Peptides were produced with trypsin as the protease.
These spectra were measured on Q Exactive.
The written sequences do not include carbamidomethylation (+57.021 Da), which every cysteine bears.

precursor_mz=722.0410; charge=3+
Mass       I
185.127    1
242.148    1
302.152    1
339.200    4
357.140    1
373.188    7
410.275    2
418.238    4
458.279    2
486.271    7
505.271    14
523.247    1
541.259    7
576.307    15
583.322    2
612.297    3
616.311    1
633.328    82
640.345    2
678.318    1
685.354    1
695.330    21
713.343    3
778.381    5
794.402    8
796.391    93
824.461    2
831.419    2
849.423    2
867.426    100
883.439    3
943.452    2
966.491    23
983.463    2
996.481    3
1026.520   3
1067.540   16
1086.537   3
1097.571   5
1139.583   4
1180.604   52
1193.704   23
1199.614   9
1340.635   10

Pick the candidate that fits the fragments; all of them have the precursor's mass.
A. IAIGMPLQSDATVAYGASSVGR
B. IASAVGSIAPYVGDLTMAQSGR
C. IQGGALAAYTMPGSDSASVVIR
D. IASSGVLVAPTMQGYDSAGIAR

A. In terms of matched b and y ions, the counts are 15 for A, 1 for B, 1 for C and 1 for D.

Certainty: firm, 99%
Peaks accounted for:
185.127	b2
242.148	int. LQ
302.152	int. IGM
339.200	int. PLQ
373.188	int. AIGM
418.238	y4
458.279	a5
486.271	b5
505.271	y5
541.259	int. PLQSD
576.307	y6
583.322	b6
612.297	int. PLQSDA
633.328	y7
778.381	y8-H2O
796.391	y8
824.461	b8
849.423	y9-H2O
867.426	y9
966.491	y10
1026.520	b10
1067.540	y11
1097.571	b11
1180.604	b12-H2O
1340.635	y14